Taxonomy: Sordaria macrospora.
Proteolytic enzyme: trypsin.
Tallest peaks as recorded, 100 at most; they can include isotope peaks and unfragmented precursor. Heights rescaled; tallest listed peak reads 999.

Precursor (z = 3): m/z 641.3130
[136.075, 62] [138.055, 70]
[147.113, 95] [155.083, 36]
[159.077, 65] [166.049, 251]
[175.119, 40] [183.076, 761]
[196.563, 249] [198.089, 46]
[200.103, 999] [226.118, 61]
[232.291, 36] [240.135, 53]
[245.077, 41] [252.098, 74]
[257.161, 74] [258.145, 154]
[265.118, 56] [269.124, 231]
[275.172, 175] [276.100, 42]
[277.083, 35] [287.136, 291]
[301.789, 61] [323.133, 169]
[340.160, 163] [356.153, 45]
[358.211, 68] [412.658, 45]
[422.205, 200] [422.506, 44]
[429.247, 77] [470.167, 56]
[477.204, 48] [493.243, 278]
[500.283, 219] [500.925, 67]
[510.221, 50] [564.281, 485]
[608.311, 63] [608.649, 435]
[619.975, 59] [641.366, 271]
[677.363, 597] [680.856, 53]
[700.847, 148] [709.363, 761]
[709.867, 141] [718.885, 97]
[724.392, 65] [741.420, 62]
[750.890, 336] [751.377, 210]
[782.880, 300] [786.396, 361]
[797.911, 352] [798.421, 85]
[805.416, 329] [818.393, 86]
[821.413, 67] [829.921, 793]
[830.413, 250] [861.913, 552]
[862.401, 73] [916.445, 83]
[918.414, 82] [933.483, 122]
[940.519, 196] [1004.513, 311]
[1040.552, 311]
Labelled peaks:
y1 +K 147.113
y2 +Q 275.172
y3 +M[Oxidation] 422.205
y4 +A 493.243
y5 +A 564.281
y6 +L 677.363
y7 +Q 805.416
y8 +Q 933.483
y9 +A 1004.513
y13++ 680.856
y14++ +G 709.363
y15++ +M[Oxidation] 782.880
y16++ +A 818.393
y17++ +S 861.913
b2 +AQ 200.103
b3 +S 287.136
b10 918.414
y2-H2O 257.161
y2-NH3 258.145
y3-CH4SO 358.211
y4-CH4SO 429.247
y5-CH4SO 500.283
y7-CH4SO 741.420
y8-NH3 916.445
y9-CH4SO 940.519
y14-NH3++ 700.847
y16-CH4SO++ 786.396
y17-CH4SO++ 829.921
b2-NH3 183.076
b3-H2O 269.124
b4-H2O 340.160
precursor-CH4SO+++ 619.975
internal-SA 159.077
internal-M[Oxidation]Q 276.100
y14++ M+1 709.867
Best match: AQSAM[Oxidation]GGGNKAQQLAAM[Oxidation]QK
Confidence: 99%
Modified residues: oxidation on M5 and oxidation on M17
Matched intensity: 69%
Backbone bonds with an ion: 14 of 18
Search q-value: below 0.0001
Protein match: Signal recognition particle 54 kDa protein (SMACR_05070, A0A8S8ZRL2)
Protein's organism: Sordaria macrospora
Precursor neutral mass: 1920.917 Da
Stretches of unproven order: A1-Q2, G7-K10